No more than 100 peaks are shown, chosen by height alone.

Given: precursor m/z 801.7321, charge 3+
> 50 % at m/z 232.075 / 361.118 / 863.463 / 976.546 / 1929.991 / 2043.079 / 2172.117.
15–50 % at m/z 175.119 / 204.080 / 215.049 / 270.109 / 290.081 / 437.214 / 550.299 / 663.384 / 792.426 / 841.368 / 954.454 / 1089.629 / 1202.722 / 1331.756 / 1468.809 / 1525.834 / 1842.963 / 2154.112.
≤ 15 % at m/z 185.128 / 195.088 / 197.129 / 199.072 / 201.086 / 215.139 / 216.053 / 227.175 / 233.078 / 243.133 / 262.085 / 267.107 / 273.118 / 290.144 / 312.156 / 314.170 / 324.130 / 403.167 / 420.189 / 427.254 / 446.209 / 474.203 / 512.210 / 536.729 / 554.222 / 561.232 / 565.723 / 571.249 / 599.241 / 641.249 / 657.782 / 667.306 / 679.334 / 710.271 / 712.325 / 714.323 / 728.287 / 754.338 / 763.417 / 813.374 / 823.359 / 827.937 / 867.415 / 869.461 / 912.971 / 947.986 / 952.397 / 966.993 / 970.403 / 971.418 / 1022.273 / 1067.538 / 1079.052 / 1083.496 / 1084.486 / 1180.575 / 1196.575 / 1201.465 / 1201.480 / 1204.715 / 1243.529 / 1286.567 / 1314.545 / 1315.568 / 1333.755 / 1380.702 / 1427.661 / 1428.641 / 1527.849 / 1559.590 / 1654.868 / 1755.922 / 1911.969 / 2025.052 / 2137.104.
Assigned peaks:
ion	m/z
y1	175.119
int LA	185.128
int GH	195.088
int AE	201.086
a2	204.080
int EL-CO	215.139
int LI	227.175
b2	232.075
b2 iso1	233.078
int EL	243.133
int C(+57.02)E-CO	262.085
int HE	267.107
y2-NH3	273.118
int C(+57.02)E	290.081
y2	290.144
int LAE	314.170
int EGH	324.130
b3	361.118
int C(+57.02)EL	403.167
y3-NH3	420.189
int ILAE	427.254
y3	437.214
a4	446.209
b4	474.203
b10^2+	536.729
y4	550.299
b5	561.232
b12^2+	657.782
y5	663.384
b13^2+	714.323
y13^2+	763.417
y6	792.426
y14^2+	827.937
y7	863.463
y15-H2O^2+	869.461
y16-H2O^2+	912.971
y8	976.546
y9	1089.629
b11	1201.480
y10	1202.722
a12	1286.567
b12	1314.545
y11	1331.756
b13	1427.661
y12	1468.809
y13	1525.834
y14	1654.868
y15	1755.922
y16	1842.963
y17-H2O	1911.969
y17	1929.991
y18-H2O	2025.052
y18	2043.079
y19-H2O	2154.112
y19	2172.117
Proposed sequence: AC(+57.02)ELSSTEGHELILAELLFDR
Chance of being right: 99%
Modifications: carbamidomethylation on C2
Elemental formula: C104H167N27O36S
Monoisotopic mass: 2402.1788 Da
Precursor error: -1.8 ppm
Bond coverage: 19 of 20
Neutral mass: 2402.174 Da
Stretches of unproven order: A1-C2

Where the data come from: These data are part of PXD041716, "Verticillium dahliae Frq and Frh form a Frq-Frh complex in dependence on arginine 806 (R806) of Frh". Sampled organism(s): Verticillium dahliae JR2. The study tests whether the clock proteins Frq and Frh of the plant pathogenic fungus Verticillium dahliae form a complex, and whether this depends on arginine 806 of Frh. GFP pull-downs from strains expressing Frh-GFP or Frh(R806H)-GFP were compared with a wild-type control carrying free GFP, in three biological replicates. Sample conditions: strain: JR2; material: mycelium; medium: simulated xylem medium; time: 2 days; extract: GFP pull-down eluate. Enzyme used for proteolysis: trypsin. The instrument was Q Exactive HF. These are deconvoluted peaks, so an ion of higher charge, the precursor included, can appear at its 1+ m/z.